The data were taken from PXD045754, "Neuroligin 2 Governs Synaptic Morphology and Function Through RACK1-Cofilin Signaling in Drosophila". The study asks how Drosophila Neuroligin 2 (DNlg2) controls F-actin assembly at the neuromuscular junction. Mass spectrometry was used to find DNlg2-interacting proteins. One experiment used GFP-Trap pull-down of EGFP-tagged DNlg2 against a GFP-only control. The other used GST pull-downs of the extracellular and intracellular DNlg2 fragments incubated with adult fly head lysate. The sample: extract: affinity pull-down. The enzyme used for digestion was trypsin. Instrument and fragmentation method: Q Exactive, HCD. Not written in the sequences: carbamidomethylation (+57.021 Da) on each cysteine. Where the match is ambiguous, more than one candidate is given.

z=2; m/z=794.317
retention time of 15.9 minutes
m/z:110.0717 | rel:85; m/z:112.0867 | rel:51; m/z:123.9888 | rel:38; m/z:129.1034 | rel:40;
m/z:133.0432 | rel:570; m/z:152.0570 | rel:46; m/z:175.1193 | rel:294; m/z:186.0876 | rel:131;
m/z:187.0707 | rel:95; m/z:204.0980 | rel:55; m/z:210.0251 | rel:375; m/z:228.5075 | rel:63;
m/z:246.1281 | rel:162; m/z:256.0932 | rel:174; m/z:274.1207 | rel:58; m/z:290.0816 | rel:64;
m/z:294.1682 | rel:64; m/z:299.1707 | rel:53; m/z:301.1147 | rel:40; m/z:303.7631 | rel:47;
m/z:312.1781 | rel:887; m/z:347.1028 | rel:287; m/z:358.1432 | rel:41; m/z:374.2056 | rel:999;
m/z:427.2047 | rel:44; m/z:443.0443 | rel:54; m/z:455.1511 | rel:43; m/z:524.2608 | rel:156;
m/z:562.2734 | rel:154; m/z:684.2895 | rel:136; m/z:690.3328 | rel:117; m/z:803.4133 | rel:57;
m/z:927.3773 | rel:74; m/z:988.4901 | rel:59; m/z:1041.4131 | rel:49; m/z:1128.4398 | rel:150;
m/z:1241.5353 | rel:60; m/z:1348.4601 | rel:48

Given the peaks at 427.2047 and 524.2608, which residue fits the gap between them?
That is a gap of 97.0561, so it matches proline (P) (residue mass 97.0528).

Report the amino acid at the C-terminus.
Arginine, i.e. R.

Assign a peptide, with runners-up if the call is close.
GECLSNNECPDHR
Est. probability: 0.99
Also possible: -

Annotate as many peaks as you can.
{"y1": 175.1193, "y2": 312.1781, "y3": 427.2047, "y4": 524.2608, "y5": 684.2895, "y7": 927.3773, "y8": 1041.4131, "y9": 1128.4398, "y10": 1241.5353, "b2": 187.0707, "b3": 347.1028, "y2-H2O": 294.1682, "imm. H": 110.0717, "imm. R-NH3": 112.0867, "imm. C(cam)": 133.0432}

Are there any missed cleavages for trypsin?
None present.

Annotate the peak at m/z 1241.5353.
The signal at m/z 1241.5353 is annotated y10: the last 10 residues (LSNNECPDHR), charge 1+.

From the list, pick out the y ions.
y1, y2, y3, y4, y5, y7, y8, y9 and y10.

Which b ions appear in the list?
b2 and b3.